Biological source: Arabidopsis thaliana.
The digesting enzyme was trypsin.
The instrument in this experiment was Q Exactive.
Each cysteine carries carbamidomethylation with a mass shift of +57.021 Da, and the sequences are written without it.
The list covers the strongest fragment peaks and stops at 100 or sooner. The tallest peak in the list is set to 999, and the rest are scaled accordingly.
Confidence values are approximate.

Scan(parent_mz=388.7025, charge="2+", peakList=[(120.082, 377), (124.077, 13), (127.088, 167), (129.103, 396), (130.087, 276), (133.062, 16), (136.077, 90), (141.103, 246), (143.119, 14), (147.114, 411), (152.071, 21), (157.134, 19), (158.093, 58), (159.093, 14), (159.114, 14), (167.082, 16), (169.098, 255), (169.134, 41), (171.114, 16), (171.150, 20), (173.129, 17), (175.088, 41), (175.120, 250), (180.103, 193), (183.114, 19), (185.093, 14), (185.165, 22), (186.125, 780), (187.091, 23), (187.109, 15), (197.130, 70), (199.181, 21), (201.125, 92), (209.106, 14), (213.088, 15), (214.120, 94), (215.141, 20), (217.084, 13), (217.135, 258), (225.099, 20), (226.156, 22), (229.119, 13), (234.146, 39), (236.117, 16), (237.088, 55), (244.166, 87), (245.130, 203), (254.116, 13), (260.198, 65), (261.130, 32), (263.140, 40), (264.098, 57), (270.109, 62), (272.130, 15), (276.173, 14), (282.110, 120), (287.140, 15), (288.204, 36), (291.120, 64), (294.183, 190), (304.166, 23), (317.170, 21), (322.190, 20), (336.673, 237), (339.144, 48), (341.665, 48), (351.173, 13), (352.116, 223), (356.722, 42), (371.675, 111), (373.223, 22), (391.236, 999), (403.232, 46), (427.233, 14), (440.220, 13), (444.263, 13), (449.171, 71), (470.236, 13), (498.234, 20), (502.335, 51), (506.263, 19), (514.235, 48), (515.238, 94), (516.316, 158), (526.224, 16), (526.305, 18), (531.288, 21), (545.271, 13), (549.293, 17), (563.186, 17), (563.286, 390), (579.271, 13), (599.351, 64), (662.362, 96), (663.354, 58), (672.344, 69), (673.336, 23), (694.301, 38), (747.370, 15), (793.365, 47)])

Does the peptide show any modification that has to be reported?
No, none.

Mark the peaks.
147.114 [y1], 294.183 [y2], 391.236 [y3], 506.263 [y4], 563.286 [y5], 214.120 [b2], 129.103 [y1-H2O], 130.087 [y1-NH3], 276.173 [y2-H2O], 373.223 [y3-H2O], 545.271 [y5-H2O], 254.116 [b3-NH3], 186.125 [a2], 185.093 [int DP-CO], 213.088 [int DP], 217.135 [int PF-CO], 245.130 [int PF], 270.109 [int GDP], 120.082 [imm(F)]

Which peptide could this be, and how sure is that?
NVGDPFK
Assignment confidence: secure

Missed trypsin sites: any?
No, none.

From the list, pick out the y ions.
y1, y2, y3, y4 and y5.